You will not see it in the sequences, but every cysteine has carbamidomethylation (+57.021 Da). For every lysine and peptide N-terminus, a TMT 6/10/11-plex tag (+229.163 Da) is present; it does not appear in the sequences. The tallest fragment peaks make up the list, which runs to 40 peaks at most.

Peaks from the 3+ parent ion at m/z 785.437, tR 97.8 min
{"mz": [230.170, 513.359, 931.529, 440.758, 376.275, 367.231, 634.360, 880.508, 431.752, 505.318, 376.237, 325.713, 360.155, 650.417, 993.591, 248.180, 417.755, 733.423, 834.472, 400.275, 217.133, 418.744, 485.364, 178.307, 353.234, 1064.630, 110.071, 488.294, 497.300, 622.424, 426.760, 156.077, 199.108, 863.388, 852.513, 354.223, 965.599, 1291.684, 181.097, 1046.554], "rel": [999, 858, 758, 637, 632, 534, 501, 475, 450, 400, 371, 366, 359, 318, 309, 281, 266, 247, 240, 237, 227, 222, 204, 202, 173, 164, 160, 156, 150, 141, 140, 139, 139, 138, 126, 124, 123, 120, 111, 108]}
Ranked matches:
  IGLHTELAPFDPTVEEK (very strong)
PTMs: only the fixed ones | Calculated mass: 2353.2935 Da | Backbone bonds with an ion: 14 of 16 | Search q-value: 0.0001 | Source protein: Secretoglobin family 2B member 2 (Scgb2b2, Q6UGQ3) | Residues whose order the peaks leave open: I1-G2, P9-F10
Ion assignments: immonium H at 110.071, int. PT-H2O at 181.097, int. PT at 199.108, whole tag at 230.170, b4^2 at 325.713, int. PFD at 360.155, b5-H2O^2 at 367.231, b5^2 at 376.237, y1 at 376.275, b2 at 400.275, b6-H2O^2 at 431.752, b6^2 at 440.758, a3 at 485.364, y2-NH3 at 488.294, b7^2 at 497.300, y2 at 505.318, b3 at 513.359, a4 at 622.424, y3 at 634.360, b4 at 650.417, y4 at 733.423, y5 at 834.472, a6 at 852.513, b6 at 880.508, y6 at 931.529, a7 at 965.599, b7 at 993.591, y7 at 1046.554, b8 at 1064.630

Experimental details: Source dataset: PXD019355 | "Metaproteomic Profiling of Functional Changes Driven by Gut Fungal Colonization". Origin (species): Mus musculus. The sample: material: jejunal tissue. Protein cleavage by trypsin. The instrument in this experiment was Orbitrap Fusion Lumos; ions were fragmented by HCD.